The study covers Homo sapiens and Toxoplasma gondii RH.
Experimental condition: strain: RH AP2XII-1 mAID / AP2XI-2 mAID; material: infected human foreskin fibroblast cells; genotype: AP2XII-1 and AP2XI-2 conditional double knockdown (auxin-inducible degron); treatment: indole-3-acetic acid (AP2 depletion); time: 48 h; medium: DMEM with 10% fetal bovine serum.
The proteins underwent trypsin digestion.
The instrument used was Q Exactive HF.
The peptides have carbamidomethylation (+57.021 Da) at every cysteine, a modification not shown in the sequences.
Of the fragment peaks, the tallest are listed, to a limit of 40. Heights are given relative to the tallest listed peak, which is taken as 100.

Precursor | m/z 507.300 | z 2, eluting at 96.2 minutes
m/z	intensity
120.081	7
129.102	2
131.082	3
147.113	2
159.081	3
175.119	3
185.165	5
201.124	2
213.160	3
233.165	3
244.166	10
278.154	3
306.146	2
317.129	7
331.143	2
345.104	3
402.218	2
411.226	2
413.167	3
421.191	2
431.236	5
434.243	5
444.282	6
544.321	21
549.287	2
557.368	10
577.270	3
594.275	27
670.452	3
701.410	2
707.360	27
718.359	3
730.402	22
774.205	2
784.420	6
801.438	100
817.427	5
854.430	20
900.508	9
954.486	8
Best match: LVAWLQQR - 99%
Modified residues: none
Monoisotopic mass: 1012.5818 Da
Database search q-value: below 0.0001
Fragment ions:
m/z 175.119: y1
m/z 185.165: a2
m/z 213.160: b2
m/z 431.236: y3
m/z 544.321: y4
m/z 730.402: y5
m/z 801.438: y6
m/z 900.508: y7
Apparently also in the isolation window: DNDLISLPK, 2+, precursor 507.78. Ions: y1 147.113, y2 244.166, b3 345.104, y4 444.282, y5 557.368, y6 670.452